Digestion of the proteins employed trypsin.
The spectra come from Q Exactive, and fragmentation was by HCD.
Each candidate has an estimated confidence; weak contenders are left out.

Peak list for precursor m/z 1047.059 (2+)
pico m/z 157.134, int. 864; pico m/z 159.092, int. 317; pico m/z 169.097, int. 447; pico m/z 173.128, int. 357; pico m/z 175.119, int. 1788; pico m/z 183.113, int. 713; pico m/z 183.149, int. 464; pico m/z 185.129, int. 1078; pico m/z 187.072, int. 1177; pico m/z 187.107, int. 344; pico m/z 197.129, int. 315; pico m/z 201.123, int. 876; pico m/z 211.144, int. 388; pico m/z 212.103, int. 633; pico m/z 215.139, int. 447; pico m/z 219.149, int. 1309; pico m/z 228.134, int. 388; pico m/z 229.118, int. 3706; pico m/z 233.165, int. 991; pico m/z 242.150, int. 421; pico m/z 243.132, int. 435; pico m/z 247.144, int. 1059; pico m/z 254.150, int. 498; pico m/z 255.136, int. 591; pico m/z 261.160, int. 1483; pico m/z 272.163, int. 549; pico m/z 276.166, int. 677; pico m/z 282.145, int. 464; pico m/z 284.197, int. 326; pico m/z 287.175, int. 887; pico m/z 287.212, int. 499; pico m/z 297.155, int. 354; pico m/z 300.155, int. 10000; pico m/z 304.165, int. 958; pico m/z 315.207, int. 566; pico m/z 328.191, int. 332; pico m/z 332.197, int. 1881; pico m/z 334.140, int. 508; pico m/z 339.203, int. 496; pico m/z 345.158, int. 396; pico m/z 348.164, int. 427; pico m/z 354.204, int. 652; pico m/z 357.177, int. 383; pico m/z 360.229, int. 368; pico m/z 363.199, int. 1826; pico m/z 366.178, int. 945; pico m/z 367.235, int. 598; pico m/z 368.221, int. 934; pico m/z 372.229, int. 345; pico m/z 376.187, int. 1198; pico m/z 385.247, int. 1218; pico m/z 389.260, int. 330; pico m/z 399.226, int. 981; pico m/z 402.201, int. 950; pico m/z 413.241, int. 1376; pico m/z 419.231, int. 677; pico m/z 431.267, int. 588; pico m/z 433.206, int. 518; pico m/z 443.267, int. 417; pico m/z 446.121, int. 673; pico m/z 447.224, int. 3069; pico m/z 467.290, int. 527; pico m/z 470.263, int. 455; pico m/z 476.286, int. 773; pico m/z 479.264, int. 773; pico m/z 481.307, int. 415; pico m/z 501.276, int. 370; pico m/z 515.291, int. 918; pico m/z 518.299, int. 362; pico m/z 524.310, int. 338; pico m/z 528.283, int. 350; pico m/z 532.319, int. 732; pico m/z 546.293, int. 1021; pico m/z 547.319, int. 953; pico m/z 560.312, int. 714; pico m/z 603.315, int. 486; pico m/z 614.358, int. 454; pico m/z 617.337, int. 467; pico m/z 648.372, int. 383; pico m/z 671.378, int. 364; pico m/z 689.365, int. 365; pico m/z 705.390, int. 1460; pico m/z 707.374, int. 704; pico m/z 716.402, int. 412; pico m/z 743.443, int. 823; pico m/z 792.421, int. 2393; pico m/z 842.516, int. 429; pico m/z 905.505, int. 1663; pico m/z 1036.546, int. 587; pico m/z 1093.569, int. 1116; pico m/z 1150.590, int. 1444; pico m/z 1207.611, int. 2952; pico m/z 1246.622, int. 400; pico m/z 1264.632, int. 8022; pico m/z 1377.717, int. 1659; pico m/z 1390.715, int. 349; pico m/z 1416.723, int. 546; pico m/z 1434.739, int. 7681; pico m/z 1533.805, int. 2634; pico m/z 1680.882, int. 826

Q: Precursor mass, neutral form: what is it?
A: Evaluating 2 × (m/z − 1.00728) gives 2092.103 Da.

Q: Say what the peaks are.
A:
* 157.134 = int(AL-CO)
* 175.119 = y1
* 185.129 = int(AL)
* 187.072 = int(DA)
* 201.123 = a2
* 219.149 = int(FV-CO)
* 228.134 = int(GLG)
* 229.118 = b2
* 233.165 = int(LF-CO)
* 247.144 = int(FV)
* 261.160 = int(LF)
* 272.163 = a3
* 276.166 = y2
* 282.145 = b3-H2O
* 300.155 = b3
* 304.165 = int(FVG)
* 332.197 = int(ALF)
* 360.229 = int(LFV)
* 363.199 = y3
* 385.247 = a4
* 413.241 = b4
* 431.267 = int(ALFV)
* 447.224 = int(DALF)
* 476.286 = y4
* 547.319 = y5
* 560.312 = b5
* 648.372 = y6
* 689.365 = y15²⁺
* 705.390 = y7
* 716.402 = b7
* 792.421 = y8
* 905.505 = y9
* 1036.546 = y10
* 1093.569 = y11
* 1150.590 = y12
* 1207.611 = y13
* 1246.622 = y14-H2O
* 1264.632 = y14
* 1377.717 = y15
* 1416.723 = y16-H2O
* 1434.739 = y16
* 1533.805 = y17
* 1680.882 = y18

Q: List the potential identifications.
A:
  LDALFVGLGGGGMLSGTALSTR (confidence 99%)

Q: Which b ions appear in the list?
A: b2, b3, b4, b5 and b7.

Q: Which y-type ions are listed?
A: y1, y2, y3, y4, y5, y6, y7, y8, y9, y10, y11, y12, y13, y14, y15, y16, y17 and y18.

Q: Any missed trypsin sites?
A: Count: 0.